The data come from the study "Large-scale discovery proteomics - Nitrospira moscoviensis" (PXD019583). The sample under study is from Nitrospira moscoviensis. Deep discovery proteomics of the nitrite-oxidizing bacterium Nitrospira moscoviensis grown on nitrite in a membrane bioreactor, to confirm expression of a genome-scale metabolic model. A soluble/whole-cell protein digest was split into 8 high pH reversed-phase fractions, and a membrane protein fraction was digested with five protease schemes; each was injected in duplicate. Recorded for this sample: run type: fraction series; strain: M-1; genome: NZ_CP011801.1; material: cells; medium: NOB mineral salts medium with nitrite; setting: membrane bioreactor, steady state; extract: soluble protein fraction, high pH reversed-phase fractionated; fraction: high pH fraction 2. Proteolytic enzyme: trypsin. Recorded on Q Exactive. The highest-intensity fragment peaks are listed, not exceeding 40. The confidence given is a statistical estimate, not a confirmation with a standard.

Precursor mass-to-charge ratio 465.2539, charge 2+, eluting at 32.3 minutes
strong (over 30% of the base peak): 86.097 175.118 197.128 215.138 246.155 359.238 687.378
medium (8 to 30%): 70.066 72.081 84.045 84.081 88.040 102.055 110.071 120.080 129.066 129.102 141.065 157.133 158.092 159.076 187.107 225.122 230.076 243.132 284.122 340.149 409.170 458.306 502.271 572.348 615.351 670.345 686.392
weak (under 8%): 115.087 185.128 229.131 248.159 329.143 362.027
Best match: ELDNVIAR - 0.99
Mods: none | Monoisotopic mass: 928.4978 Da | Explained intensity: 69% | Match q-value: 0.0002 | Protein: Transcriptional regulatory protein ZraR (zraR, A0A0K2GGP2) | Residues: 362-369 | Species: Nitrospira moscoviensis | Neutral mass: 928.493 Da | Order not shown by the fragments: E1-L2
Peak labels: 86.10 [imm L/I], 215.14 [a_2], 359.24 [y_3], 175.12 [y_1], 246.16 [y_2], 687.38 [y_6], 72.08 [imm V], 572.35 [y_5], 225.12 [b_2-18], 458.31 [y_4], 230.08 [int DN], 102.06 [a_1], 84.05 [imm E-18], 88.04 [imm D], 243.13 [b_2], 340.15 [b_3-18], 157.13 [int IA-28], 670.35 [y_6-17], 158.09 [y_1-17], 329.14 [int DNV], 185.13 [int IA], 229.13 [y_2-17]